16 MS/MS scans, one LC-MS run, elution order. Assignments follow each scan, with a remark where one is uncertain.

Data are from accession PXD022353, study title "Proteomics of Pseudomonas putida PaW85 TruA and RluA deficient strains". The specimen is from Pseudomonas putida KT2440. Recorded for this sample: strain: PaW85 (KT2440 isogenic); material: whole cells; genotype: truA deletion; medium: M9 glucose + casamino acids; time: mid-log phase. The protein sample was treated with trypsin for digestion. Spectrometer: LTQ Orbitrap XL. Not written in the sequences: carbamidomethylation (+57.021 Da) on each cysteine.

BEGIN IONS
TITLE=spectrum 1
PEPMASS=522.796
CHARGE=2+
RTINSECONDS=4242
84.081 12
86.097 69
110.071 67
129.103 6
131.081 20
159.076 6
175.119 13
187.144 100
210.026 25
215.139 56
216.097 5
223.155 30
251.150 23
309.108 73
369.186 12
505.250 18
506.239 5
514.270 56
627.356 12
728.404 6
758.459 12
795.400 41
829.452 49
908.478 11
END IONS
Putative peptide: TLTTLGPQGR with an M+1 precursor
Reliability: confident, 99%
PTMs: none | Elemental formula: C44H78N14O15 | Monoisotopic mass: 1042.5771 Da | Explained intensity: 50%
Annotation:
  175.119 y1
  514.270 y5
  627.356 y6
  728.404 y7
  829.452 y8
  215.139 b2
  187.144 a2
  86.097 immonium L/I

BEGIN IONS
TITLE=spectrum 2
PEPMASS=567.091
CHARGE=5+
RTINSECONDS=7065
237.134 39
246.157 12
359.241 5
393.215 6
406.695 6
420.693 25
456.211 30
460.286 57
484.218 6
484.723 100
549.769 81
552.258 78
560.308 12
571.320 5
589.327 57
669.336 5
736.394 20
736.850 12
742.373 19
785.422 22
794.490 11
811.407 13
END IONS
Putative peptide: VHAETFREQPLSNEKQQAFETLAR with an M+2 precursor
Reliability: likely, 75%
Runners-up: VHAETFREQPLSN[Deamidated]EKQQAFETLAR with an M+1 precursor, unlikely, 5%
Annotation (first sequence):
  246.157 y2
  359.241 y3
  460.286 y4
  589.327 y5
  736.394 y6
  237.134 b2
  549.769 b9++
  571.320 y5-H2O

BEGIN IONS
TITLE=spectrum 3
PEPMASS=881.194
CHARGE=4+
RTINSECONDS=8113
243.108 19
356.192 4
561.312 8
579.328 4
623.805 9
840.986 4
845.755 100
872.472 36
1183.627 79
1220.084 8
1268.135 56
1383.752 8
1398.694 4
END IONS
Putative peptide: GNALVGVNPYPPTMIGYNTHNQNPPRDLDKAR with an M+2 precursor
Reliability: possible, 55%
Annotation:
  1268.135 y22++
  845.755 y22+++
  243.108 b3
  356.192 b4
  579.328 int. PPRDL

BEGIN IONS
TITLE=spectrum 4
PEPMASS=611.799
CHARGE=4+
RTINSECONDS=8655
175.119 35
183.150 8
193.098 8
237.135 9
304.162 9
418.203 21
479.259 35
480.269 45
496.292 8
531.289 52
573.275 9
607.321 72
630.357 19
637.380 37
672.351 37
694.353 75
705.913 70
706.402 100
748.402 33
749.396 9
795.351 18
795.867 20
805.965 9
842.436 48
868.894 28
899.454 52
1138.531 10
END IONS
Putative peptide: HVEIQVFADQHGNCLYLNER with an M+2 precursor
Reliability: confident, 99%
PTMs: only the fixed ones | Elemental formula: C106H160N32O33S | Monoisotopic mass: 2441.1546 Da | Explained intensity: 40%
Annotation:
  175.119 y1
  304.162 y2
  418.203 y3
  531.289 y4
  694.353 y5
  1138.531 y9
  868.894 y14++
  237.135 b2
  479.259 b4
  607.321 b5

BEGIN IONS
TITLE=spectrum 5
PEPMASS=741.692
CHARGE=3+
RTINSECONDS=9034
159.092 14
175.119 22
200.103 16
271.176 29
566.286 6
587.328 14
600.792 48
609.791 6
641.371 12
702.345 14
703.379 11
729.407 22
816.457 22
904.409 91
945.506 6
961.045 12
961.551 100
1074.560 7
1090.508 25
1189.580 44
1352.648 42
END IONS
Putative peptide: HLDHLLSWESVSDDAVNQR with an M+2 precursor
Reliability: probable, 90%
PTMs: none | Elemental formula: C95H145N29O33 | Monoisotopic mass: 2220.0560 Da | Explained intensity: 46%
Annotation:
  175.119 y1
  587.328 y5
  702.345 y6
  904.409 y8
  1090.508 y10
  729.407 b6
  566.286 b9++
  609.791 b10++
  600.792 b10-H2O++
  159.092 immonium W

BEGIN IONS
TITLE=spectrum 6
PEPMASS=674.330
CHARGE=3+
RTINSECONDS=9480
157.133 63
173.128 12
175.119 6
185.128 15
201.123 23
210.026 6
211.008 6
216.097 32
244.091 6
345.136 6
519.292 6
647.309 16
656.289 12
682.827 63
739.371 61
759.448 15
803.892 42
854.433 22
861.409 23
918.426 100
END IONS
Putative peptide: ALNDELAMAQESLDTSRR with an M+1 precursor
Reliability: probable, 90%
PTMs: none | Elemental formula: C81H138N26O32S | Monoisotopic mass: 2018.9691 Da | Explained intensity: 81%
Annotation:
  175.119 y1
  519.292 y4
  647.309 y11++
  682.827 y12++
  739.371 y13++
  803.892 y14++
  861.409 y15++
  918.426 y16++
  185.128 b2
  157.133 a2
  173.128 int. SL-CO
  201.123 int. SL
  345.136 int. QES

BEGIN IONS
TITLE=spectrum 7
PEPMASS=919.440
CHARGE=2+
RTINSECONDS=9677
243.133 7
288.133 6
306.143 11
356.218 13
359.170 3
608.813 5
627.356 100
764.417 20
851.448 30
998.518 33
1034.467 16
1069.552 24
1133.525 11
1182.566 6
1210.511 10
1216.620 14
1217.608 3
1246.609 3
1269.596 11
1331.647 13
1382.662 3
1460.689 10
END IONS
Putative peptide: GFTAEDFAFSHPGGALGR with an M+1 precursor
Reliability: confident, 99%
PTMs: none | Elemental formula: C83H117N23O25 | Monoisotopic mass: 1835.8591 Da | Explained intensity: 79%
Annotation:
  627.356 y7
  764.417 y8
  851.448 y9
  998.518 y10
  1069.552 y11
  1216.620 y12
  608.813 y12++
  1331.647 y13
  1460.689 y14
  306.143 b3
  1210.511 b11
  288.133 b3-H2O
  359.170 b4-H2O

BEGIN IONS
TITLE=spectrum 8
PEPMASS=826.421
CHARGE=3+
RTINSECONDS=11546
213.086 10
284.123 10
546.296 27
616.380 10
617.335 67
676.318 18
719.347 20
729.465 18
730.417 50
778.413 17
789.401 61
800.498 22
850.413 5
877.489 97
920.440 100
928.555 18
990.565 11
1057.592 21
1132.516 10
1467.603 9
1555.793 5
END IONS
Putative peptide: RWDFALMPDASQEQALEALRK with an M+2 precursor
Reliability: probable, 90%
PTMs: none | Elemental formula: C109H171N31O33S | Monoisotopic mass: 2474.2376 Da | Explained intensity: 53%
Annotation:
  616.380 y5
  729.465 y6
  800.498 y7
  928.555 y8
  1057.592 y9
  1555.793 y14
  778.413 y14++
  676.318 b5
  789.401 b6
  920.440 b7
  1132.516 b9
  213.086 int. PD
  284.123 int. PDA

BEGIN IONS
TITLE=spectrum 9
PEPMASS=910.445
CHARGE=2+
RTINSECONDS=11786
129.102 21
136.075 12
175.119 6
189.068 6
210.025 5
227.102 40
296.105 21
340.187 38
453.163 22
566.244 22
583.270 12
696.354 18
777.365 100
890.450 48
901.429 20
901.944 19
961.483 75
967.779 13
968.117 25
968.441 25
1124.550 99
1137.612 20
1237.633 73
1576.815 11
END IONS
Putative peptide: QDPEILYALGSQMAQR
Reliability: probable, 90%
PTMs: none | Elemental formula: C78H126N22O26S | Monoisotopic mass: 1818.8934 Da | Explained intensity: 79%
Annotation:
  175.119 y1
  777.365 y7
  890.450 y8
  961.483 y9
  1124.550 y10
  1237.633 y11
  1576.815 y14
  583.270 b5
  696.354 b6
  453.163 b4-NH3
  566.244 b5-NH3
  901.944 precursor-NH3++
  227.102 int. PE
  340.187 int. PEI
  136.075 immonium Y

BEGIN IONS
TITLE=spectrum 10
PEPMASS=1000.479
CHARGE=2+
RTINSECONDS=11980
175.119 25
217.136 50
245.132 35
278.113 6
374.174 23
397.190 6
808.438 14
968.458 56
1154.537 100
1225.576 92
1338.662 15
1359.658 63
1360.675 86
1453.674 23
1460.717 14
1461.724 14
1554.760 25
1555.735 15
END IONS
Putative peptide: MLEATDLAWCAAESFKR with an M+1 precursor
Reliability: confident, 99%
PTMs: only the fixed ones | Elemental formula: C87H135N23O27S2 | Monoisotopic mass: 1997.9339 Da | Explained intensity: 65%
Annotation:
  175.119 y1
  808.438 y7
  968.458 y8
  1154.537 y9
  1225.576 y10
  1338.662 y11
  1453.674 y12
  245.132 b2
  374.174 b3
  217.136 a2

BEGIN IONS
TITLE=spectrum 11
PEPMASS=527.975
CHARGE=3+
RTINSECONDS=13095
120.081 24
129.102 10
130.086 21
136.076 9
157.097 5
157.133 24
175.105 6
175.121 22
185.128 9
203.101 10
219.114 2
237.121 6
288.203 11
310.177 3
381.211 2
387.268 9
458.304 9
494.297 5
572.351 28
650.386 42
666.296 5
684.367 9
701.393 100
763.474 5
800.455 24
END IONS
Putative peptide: ALTYGGLAALGVLAYK with an M+1 precursor
Reliability: probable, 85%
PTMs: none | Elemental formula: C75H121N17O20 | Monoisotopic mass: 1579.8974 Da | Explained intensity: 32%
Annotation:
  310.177 y2
  381.211 y3
  494.297 y4
  650.386 y6
  763.474 y7
  185.128 b2
  129.102 y1-H2O
  130.086 y1-NH3
  157.133 a2
  136.076 immonium Y

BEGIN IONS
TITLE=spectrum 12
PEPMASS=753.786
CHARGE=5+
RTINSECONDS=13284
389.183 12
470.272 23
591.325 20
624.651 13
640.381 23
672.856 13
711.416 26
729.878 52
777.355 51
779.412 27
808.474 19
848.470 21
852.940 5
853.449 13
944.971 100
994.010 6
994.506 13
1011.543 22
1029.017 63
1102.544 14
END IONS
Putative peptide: SGSAYLFLANHRDIVMDPAFVNYAVYHAGLPTPR with an M+2 precursor
Reliability: likely, 75%
Runners-up: SGSAYLFIANHRDIVMDPAFVNYAVYHAGLPTPR with an M+2 precursor, unlikely, 15%
Annotation (first sequence):
  470.272 y4
  640.381 y6
  711.416 y7
  848.470 y8
  1011.543 y9
  591.325 y11++
  672.856 y12++
  729.878 y13++
  779.412 y14++
  852.940 y15++
  853.449 y15++ iso1

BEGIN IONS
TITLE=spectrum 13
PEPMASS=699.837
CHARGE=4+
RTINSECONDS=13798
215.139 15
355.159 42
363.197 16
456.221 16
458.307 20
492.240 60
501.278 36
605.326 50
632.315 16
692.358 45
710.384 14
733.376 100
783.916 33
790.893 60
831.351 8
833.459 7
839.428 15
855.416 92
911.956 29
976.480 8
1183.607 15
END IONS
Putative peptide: AAPEQFAEELEDVRWGQFSLETSR with an M+1 precursor
Reliability: probable, 90%
PTMs: none | Elemental formula: C123H183N33O42 | Monoisotopic mass: 2794.3198 Da | Explained intensity: 74%
Annotation:
  363.197 y3
  492.240 y4
  605.326 y5
  692.358 y6
  839.428 y7
  733.376 y12++
  790.893 y13++
  855.416 y14++
  911.956 y15++
  976.480 y16++
  355.159 int. PEQ

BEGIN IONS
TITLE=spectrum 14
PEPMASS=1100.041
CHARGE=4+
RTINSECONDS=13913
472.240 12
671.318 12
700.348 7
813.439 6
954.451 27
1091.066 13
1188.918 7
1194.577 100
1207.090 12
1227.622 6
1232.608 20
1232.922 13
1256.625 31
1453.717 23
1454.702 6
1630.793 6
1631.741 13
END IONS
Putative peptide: GSVDLVEIPTADETNDN[Deamidated]IVAFWSPEKLPEPGKPFEYAYR with an M+2 precursor
Reliability: unlikely, 20%
Runners-up: GSVDLVEIPTADETN[Deamidated]DNIVAFWSPEKLPEPGKPFEYAYR with an M+2 precursor, unlikely, 20%; GSVDLVEIPTADETNDNIVAFWSPEKLPEPGKPFEYAYR with an M+3 precursor, unlikely, 15%
Annotation (first sequence):
  1227.622 y10
  1453.717 y12
  1232.608 y32+++
  472.240 b5
  700.348 b7
  813.439 b8

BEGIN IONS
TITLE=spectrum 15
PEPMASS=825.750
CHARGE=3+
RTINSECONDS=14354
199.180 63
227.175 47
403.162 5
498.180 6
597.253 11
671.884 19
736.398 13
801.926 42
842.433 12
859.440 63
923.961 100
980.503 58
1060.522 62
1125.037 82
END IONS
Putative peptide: ILECLEDMEAVFGGDRPALLAR
Reliability: likely, 65%
Runners-up: ILECLEDMEAVFGGERPAVLAR, unlikely, 25%
Annotation (first sequence):
  671.884 y13++
  736.398 y14++
  801.926 y15++
  859.440 y16++
  923.961 y17++
  980.503 y18++
  1060.522 y19++
  1125.037 y20++
  227.175 b2
  199.180 a2
  403.162 int. LEC

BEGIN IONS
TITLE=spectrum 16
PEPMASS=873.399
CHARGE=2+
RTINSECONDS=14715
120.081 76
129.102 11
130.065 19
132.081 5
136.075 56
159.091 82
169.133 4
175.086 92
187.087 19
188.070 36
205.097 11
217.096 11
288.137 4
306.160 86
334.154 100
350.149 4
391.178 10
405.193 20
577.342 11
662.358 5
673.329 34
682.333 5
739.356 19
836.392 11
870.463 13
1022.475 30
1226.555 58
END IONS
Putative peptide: FWANPENFGKYWW with an M+1 precursor
Reliability: confident, 99%
PTMs: none | Elemental formula: C89H105N19O19 | Monoisotopic mass: 1743.7834 Da | Explained intensity: 70%
Annotation:
  205.097 y1
  391.178 y2
  682.333 y4
  739.356 y5
  1226.555 y9
  334.154 b2
  405.193 b3
  187.087 y1-H2O
  306.160 a2
  350.149 int. YW
  673.329 int. PENFGK
  120.081 immonium F
  136.075 immonium Y
  159.091 immonium W